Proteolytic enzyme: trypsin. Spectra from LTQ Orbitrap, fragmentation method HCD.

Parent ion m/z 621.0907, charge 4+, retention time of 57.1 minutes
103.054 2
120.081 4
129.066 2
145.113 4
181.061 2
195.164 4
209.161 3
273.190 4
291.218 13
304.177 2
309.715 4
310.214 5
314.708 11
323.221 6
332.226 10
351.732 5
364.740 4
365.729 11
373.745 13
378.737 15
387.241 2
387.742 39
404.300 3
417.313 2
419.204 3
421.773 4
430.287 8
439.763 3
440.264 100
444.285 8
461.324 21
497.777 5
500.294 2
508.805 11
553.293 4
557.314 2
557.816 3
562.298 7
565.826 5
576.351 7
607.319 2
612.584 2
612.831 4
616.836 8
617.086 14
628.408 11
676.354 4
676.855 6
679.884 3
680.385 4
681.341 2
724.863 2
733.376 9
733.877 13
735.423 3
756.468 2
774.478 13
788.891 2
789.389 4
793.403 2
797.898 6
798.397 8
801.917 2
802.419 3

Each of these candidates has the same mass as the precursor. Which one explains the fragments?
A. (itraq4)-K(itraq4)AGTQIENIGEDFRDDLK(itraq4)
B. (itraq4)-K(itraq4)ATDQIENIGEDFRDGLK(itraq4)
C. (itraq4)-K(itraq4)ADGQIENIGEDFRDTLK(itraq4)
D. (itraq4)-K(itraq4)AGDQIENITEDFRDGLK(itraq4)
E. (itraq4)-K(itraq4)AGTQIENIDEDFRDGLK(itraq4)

(itraq4)-K(itraq4)AGTQIENIDEDFRDGLK(itraq4), choice E. The b and y ions that match come to 13 for A, 11 for B, 5 for C, 13 for D and 20 for E.

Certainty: secure
Fragment assignments:
imm. F 120.081
int. AG 129.066
b1^2 209.161
b3^2 273.190
y1 291.218
int. FR 304.177
b4-18^2 314.708
b5-18^2 378.737
b5^2 387.742
y2 404.300
b1 417.313
int. DFR 419.204
y6^2 440.264
b6^2 444.285
y3 461.324
y7^2 497.777
b7-17^2 500.294
b7^2 508.805
y8-18^2 553.293
b8-17^2 557.314
b8-17^2 13C 557.816
y8^2 562.298
b8^2 565.826
y4 576.351
precursor-17^4 616.836
precursor-17^4 13C 617.086
b4-18 628.408
y10^2 676.354
y10^2 13C 676.855
b10^2 679.884
b10^2 13C 680.385
y11-17^2 724.863
y11^2 733.376
y11^2 13C 733.877
b5-18 756.468
b5 774.478
y12-18^2 788.891
y12-17^2 789.389
b12-17^2 793.403
y12^2 797.898
y12^2 13C 798.397
b12^2 801.917
b12^2 13C 802.419